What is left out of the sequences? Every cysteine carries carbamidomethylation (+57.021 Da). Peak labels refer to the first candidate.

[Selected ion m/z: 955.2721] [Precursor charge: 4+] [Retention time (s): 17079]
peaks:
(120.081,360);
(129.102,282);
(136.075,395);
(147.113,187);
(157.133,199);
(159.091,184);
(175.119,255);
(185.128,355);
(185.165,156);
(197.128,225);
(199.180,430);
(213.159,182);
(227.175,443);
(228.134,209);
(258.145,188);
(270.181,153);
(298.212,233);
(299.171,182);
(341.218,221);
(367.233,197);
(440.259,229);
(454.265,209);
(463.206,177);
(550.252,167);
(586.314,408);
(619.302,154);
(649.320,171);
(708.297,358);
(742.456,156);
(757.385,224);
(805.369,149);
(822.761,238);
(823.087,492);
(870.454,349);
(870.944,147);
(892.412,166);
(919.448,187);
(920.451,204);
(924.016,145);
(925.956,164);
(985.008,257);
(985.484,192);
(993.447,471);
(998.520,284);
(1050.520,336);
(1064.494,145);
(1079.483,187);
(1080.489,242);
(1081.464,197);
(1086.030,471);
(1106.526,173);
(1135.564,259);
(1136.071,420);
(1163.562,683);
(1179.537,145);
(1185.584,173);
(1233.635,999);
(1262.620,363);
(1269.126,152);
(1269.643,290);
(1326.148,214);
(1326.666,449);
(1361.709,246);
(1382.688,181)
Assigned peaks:
  157.133 a2
  175.119 y1
  185.128 b2
  258.145 internal LSG
  270.181 internal GLV
  298.212 b3
  299.171 internal LNA
  341.218 internal LLN
  367.233 b4-H2O
  440.259 y4
  454.265 b5-H2O
  757.385 y7
  822.761 y23 3+
  870.454 y8
  925.956 y17-NH3 2+
  985.008 y18 2+
  998.520 y9
  1050.520 y19 2+
  1086.030 y20 2+
  1135.564 y21 2+
  1136.071 y21 2+ 13C
  1233.635 y23 2+
  1269.126 y24 2+
  1326.148 y25 2+
  1382.688 y26 2+
Proposed peptide: ALLSSLSGLVLLNAPVVAMTQGPHDVHVQIETSPPAR
Posterior probability: 90%
Close rivals: -
Modified residues: none
Molecular formula: C169H281N47O51S
Monoisotopic mass: 3817.0560 Da
Species: Homo sapiens
Residues the ladder does not order: A1-L2, S4-L11, P15-V16, T20-V28, E31-S33, P34-A36

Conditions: Taxonomy: Homo sapiens. Sample details: material: ejaculated spermatozoa. Digestion protease: trypsin. Which fragmentation method? HCD.